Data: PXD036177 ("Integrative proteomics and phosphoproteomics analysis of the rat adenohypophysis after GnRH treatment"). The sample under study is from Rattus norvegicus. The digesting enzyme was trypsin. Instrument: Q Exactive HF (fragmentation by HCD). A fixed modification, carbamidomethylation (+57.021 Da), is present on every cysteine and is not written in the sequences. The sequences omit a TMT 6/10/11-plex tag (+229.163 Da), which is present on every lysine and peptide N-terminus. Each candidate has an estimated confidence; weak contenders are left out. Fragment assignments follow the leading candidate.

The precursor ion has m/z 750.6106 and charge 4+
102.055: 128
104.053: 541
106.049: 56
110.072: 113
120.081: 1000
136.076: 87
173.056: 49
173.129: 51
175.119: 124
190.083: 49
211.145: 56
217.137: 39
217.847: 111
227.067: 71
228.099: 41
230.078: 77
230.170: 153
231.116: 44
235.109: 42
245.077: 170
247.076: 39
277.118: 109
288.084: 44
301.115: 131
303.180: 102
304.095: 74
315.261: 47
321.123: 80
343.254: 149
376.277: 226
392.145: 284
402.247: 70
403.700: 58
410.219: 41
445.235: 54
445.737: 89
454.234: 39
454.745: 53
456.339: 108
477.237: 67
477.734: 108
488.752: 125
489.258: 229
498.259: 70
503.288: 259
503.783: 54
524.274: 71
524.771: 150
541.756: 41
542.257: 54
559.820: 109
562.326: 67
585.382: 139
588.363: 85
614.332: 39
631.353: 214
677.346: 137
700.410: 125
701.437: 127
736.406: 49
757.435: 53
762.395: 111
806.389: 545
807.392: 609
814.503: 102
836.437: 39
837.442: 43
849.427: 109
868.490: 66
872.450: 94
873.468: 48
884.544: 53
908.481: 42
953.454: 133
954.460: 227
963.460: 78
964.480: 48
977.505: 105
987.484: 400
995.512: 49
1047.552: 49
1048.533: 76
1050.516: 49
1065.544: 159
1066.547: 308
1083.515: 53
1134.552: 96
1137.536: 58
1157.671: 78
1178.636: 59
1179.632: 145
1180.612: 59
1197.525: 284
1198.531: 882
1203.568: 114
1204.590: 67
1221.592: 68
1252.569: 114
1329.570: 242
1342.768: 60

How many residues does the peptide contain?
Length: 25 residues.

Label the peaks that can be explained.
175.12,y1
303.18,y2
402.25,y3
503.29,y4
631.35,y5
762.40,y6
849.43,y7
963.46,y8
1050.52,y9
1137.54,y10
1252.57,y11
343.25,b1
456.34,b2
585.38,b3
700.41,b4
757.44,b5
872.45,b6
987.48,b7
1134.55,b8
1221.59,b9
614.33,y5-NH3
1203.57,b9-H2O
315.26,a1
288.08,int DGD
301.12,int NDA
102.06,immonium E
104.05,immonium M
120.08,immonium F
230.17,tag ion

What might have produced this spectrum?
LLEDGDDFSLNDALDSSNSMQTVQR [confident]

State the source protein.
Keratin, type I cytoskeletal 18 (Krt18, Q5BJY9), residues 376 to 400.

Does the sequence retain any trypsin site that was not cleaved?
It has none.